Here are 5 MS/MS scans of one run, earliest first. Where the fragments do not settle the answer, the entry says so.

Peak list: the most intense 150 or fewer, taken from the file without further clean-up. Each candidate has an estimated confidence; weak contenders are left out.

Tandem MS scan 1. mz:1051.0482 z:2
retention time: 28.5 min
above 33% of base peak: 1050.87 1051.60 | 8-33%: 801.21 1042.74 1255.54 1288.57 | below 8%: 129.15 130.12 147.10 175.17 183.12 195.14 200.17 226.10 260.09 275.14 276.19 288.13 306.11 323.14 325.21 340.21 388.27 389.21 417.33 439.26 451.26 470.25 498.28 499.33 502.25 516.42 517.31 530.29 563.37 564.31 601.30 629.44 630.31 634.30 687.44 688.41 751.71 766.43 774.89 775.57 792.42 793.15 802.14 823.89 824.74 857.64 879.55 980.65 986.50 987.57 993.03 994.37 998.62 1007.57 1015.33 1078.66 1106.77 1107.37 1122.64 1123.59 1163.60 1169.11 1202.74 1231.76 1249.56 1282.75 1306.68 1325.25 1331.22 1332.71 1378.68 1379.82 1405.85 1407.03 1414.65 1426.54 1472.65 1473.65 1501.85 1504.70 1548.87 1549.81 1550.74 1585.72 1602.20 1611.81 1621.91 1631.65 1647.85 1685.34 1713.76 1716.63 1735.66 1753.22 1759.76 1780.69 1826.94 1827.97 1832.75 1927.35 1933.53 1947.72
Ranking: no confident match

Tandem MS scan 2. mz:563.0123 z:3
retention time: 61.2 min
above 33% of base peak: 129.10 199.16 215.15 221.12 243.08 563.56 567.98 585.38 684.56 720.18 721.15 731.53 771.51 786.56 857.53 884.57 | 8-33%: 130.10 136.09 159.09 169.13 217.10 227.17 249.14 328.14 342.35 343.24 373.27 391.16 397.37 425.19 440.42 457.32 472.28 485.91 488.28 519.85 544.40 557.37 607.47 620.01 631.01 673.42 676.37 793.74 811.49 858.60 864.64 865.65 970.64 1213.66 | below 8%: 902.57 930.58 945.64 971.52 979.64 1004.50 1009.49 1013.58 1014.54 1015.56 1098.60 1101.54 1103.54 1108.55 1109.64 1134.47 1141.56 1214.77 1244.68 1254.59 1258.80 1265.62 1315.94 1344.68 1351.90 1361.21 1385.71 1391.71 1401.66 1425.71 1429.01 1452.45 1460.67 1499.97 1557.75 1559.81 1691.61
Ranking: unidentified

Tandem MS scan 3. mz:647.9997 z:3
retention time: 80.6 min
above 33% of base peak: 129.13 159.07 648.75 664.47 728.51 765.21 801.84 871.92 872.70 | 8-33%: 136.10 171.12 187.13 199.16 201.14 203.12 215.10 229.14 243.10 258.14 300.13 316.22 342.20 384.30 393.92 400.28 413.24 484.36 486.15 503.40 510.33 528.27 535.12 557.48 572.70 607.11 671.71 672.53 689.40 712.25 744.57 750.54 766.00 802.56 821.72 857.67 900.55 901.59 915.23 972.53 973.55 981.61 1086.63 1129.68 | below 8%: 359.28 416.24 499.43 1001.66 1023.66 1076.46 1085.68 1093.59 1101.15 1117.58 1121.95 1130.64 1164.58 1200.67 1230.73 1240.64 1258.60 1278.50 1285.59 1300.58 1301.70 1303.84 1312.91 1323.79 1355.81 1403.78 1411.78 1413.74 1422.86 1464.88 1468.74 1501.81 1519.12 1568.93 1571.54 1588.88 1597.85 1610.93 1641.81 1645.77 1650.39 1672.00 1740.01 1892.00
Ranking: not identified

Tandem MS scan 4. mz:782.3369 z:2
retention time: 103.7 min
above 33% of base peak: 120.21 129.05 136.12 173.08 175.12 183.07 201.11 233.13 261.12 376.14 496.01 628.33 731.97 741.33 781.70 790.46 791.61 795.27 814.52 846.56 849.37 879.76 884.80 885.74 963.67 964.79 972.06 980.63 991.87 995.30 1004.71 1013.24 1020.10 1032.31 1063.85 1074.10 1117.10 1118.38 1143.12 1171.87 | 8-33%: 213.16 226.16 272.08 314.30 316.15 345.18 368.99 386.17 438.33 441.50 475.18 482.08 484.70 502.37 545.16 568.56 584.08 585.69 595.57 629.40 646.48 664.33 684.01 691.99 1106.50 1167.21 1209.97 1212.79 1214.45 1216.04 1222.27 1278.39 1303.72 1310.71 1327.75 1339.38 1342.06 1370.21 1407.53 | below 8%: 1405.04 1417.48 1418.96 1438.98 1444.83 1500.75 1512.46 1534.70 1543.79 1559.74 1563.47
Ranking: not identified

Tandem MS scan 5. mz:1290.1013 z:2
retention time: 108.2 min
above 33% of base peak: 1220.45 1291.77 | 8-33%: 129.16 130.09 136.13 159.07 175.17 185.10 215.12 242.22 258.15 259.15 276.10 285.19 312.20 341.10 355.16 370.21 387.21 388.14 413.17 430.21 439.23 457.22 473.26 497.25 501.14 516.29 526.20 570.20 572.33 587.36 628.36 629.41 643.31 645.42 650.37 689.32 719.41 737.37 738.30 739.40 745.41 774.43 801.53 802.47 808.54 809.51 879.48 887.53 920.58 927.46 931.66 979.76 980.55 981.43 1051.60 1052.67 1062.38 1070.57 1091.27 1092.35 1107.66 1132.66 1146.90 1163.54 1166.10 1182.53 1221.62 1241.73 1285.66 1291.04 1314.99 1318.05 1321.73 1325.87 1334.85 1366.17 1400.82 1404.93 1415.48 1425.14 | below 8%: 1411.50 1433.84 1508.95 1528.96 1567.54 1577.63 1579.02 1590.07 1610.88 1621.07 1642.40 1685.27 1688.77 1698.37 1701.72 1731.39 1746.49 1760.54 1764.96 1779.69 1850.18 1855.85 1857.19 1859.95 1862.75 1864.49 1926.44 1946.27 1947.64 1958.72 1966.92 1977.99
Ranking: unknown

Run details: The biological material was derived from Mus musculus. Recorded for this sample: strain: TX1072 female embryonic stem cell line or derived clone; material: embryonic stem cell nuclear extract; extract: anti-FLAG immunoprecipitation, on-bead digest. The protease here was trypsin. MS2 spectra: HCD, acquired on Orbitrap Fusion. Expect fragment mass errors of up to 0.5 m/z.